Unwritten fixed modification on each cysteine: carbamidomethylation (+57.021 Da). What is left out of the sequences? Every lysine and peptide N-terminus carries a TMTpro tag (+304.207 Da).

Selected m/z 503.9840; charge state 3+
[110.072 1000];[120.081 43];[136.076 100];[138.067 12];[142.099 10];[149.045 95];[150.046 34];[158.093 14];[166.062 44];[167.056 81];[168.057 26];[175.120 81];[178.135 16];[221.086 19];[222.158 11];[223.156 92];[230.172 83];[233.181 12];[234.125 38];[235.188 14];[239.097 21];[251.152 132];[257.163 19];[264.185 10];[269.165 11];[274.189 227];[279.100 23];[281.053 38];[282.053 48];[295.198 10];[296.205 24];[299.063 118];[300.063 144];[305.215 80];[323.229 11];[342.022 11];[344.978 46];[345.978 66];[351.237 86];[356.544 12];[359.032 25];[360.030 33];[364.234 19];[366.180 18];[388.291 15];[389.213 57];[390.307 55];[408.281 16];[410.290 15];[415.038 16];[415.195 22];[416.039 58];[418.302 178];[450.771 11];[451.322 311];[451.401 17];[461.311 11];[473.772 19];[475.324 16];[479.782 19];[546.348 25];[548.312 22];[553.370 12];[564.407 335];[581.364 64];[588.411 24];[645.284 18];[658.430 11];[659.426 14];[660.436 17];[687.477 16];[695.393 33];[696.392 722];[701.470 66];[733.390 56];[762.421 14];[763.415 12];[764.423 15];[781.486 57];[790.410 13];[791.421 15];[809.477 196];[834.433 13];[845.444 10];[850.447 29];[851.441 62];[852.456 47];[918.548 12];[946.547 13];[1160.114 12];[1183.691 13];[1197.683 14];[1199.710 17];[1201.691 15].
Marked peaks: 451.32: y1 | 564.41: y2 | 701.47: y3 | 351.24: y3^2 | 418.30: b1 | 581.36: b2 | 696.39: b3 | 809.48: b4 | 473.77: b5^2 | 390.31: a1 | 553.37: a2 | 781.49: a4 | 223.16: internal LH-CO | 251.15: internal LH | 279.10: internal YD | 364.23: internal LHL | 366.18: internal DLH | 110.07: imm H | 136.08: imm Y | 305.22: cleaved tag
Candidates, best first:
#1 LYDLHLK, 99%
Precursor mass error: +5.9 ppm; Share of listed intensity explained: 60%; Bond coverage: 6 of 6; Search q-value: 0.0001; Order taken from the database: none

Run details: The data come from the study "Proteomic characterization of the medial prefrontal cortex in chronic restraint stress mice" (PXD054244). The sample comes from Mus musculus. For digestion, trypsin was used. Spectra from Orbitrap Fusion Lumos.